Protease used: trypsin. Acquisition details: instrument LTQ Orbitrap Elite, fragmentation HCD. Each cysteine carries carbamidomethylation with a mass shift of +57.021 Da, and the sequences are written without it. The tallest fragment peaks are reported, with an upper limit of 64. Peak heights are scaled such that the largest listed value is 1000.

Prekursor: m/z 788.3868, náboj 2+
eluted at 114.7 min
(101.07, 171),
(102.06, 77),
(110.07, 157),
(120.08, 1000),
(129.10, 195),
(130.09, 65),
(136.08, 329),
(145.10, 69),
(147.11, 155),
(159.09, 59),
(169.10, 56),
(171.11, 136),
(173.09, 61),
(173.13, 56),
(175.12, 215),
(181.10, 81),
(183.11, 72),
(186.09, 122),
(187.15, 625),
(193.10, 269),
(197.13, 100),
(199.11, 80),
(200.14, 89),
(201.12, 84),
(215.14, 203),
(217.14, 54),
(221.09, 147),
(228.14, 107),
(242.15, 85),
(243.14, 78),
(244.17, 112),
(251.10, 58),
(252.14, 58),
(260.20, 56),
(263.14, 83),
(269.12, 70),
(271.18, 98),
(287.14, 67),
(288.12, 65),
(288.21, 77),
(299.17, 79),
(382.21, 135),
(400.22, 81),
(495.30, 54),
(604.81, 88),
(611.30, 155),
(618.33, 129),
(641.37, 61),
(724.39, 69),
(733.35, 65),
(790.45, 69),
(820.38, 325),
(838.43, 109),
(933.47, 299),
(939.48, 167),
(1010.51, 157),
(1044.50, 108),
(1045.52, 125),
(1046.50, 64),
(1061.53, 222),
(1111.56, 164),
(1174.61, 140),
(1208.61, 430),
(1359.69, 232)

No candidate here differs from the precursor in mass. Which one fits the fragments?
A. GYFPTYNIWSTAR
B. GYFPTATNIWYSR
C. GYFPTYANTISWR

GYFPTATNIWYSR (B). Matched b and y ions: 6 for A, 10 for B and 6 for C.

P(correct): 99%
Annotated peaks: imm F at 120.08, imm Y at 136.08, imm W at 159.09, y1 at 175.12, a2 at 193.10, b2 at 221.09, ATN-H2O internal at 269.12, ATN internal at 287.14, y10^2+ at 604.81, y4 at 611.30, y5 at 724.39, y6 at 838.43, y7 at 939.48, y8 at 1010.51, y9 at 1111.56, y10 at 1208.61
Likely also present: TIGGALQISDNSELR/2 at m/z 787.41, with b2 at 215.14, y2 at 288.21, b5 at 400.22, y5 at 618.33, b7 at 641.37, y6 at 733.35, y7 at 820.38, y8 at 933.47, y9 at 1061.53, y10 at 1174.61, y13 at 1359.69